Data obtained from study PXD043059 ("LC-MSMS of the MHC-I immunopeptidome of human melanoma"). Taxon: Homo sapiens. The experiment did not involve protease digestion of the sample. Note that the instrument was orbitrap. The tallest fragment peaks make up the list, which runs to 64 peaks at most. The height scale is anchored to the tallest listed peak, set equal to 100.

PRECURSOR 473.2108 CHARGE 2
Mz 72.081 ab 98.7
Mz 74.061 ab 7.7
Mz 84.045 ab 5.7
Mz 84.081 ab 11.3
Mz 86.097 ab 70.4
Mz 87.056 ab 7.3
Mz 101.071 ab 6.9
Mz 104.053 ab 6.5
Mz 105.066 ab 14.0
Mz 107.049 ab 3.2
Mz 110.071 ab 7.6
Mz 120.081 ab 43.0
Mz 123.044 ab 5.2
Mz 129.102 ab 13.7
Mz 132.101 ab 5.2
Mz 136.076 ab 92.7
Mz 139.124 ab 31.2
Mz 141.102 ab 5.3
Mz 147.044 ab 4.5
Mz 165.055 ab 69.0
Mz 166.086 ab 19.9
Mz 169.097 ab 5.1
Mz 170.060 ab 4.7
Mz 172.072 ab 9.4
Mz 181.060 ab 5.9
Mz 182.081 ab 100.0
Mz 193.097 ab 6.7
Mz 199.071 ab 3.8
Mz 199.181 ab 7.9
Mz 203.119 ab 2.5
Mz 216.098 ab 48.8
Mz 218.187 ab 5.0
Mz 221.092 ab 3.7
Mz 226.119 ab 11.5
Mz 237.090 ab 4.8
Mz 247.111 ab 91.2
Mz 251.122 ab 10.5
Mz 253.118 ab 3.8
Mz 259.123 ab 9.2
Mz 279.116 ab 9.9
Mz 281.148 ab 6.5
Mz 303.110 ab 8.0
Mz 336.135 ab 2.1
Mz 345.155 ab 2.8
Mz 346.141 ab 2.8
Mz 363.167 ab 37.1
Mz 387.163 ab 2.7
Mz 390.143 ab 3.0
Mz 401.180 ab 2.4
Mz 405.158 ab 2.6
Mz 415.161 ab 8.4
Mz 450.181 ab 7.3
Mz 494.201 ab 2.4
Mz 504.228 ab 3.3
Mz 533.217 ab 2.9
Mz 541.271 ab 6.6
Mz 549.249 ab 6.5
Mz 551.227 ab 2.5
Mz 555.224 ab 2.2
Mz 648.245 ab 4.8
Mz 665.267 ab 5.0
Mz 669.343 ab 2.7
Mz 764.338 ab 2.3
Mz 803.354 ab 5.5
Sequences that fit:
* SQFMGNVY, 0.99
PTMs: none
Formula: C42H60N10O13S
Precursor mass error: +0.9 ppm
Matched intensity: 53%
Bonds covered: 6 of 7
Source protein: Protein PRRC2B (PRRC2B, Q5JSZ5)
Taxon: Homo sapiens
Stretches of unproven order: S1-Q2
Identified fragments: imm(V) at 72.081; imm(Q-NH3) at 84.045; imm(N) at 87.056; imm(Q) at 101.071; imm(M) at 104.053; imm(F) at 120.081; imm(Y) at 136.076; int. GN at 172.072; y1+ at 182.081; b2-NH3+ at 199.071; b2+ at 216.098; int. FM-CO at 251.122; int. FM at 279.116; y2+ at 281.148; int. MGN at 303.110; int. FMG at 336.135; b3-H2O+ at 345.155; b3-NH3+ at 346.141; b3+ at 363.167; int. FMGN at 450.181; b4+ at 494.201; b5-H2O+ at 533.217; b5+ at 551.227; b6-NH3+ at 648.245; b6+ at 665.267; b7+ at 764.338